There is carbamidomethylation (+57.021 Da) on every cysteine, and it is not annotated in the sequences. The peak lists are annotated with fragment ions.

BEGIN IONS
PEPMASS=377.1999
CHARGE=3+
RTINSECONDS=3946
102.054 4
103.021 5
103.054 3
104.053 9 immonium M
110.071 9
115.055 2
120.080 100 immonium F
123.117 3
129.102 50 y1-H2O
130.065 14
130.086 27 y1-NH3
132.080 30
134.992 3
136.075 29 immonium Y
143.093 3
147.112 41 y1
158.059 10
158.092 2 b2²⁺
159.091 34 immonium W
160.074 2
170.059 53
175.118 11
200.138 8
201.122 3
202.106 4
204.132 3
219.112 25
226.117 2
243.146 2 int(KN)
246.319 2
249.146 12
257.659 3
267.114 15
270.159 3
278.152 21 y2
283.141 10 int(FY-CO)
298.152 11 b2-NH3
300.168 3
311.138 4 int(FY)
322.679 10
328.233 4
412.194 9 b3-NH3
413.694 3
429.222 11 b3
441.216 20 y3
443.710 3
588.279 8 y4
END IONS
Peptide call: WKNIFYMK
ID confidence: near certain
Formula: C56H80N12O11S | Calculated monoisotopic mass: 1128.5790 Da | Precursor mass error: -1.0 ppm | Matched intensity: 61% | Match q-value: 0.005 | Observed mass: 1128.578 Da | Stretches of unproven order: W1-K2

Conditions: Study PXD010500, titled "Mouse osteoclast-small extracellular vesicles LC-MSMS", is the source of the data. Origin (species): Mus musculus. Proteomic profiling of small extracellular vesicles secreted by maturing osteoclasts differentiated from the mouse RAW264.7 cell line with RANKL and M-CSF. A single run of the vesicle fraction was analyzed to catalogue vesicle proteins. Proteolysis was carried out with trypsin. Analysis was carried out on Q Exactive.